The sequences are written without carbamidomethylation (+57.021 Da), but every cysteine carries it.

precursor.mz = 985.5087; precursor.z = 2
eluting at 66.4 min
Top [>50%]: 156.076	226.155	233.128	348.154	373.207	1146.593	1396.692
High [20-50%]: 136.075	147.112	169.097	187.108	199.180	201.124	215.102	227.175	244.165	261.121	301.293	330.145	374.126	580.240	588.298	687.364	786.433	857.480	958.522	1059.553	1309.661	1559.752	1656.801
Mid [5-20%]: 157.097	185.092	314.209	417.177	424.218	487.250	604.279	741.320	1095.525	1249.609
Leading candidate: LLSPYSYSTTAVVTNPKE [almost certain]
Modifications: none | Molecular formula: C89H140N20O30 | Calculated monoisotopic mass: 1969.0044 Da | Mass error: -0.8 ppm | Share of listed intensity explained: 71% | Bond coverage: 13 of 17 | Species: Homo sapiens | Neutral mass: 1969.003 Da | Peptide ends: one end was not made by the enzyme | Residues whose order the peaks leave open: S8-T9, P16-E18
Fragment matches:
y3 373.207
y11 1146.593
y13 1396.692
PK internal 226.155
SPY internal 348.154
PY-CO internal 233.128
a2 199.180
y12 1309.661
y6 687.364
b2 227.175
Imm-Y 136.075
y5 588.298
SPY-H2O internal 330.145
y8 857.480
y7 786.433
y9 958.522
PY internal 261.121
y14 1559.752
y15 1656.801
LS internal 201.124
y4 487.250
SP-CO internal 157.097
SP internal 185.092
b3 314.209
b10-H2O 1095.525

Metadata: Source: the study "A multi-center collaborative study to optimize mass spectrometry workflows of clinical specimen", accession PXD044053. Sample: Homo sapiens. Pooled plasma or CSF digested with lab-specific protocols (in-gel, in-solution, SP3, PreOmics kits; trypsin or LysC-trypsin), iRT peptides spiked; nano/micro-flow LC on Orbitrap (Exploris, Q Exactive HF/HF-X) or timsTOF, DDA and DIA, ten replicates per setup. Digestion enzyme: trypsin. These are HCD spectra.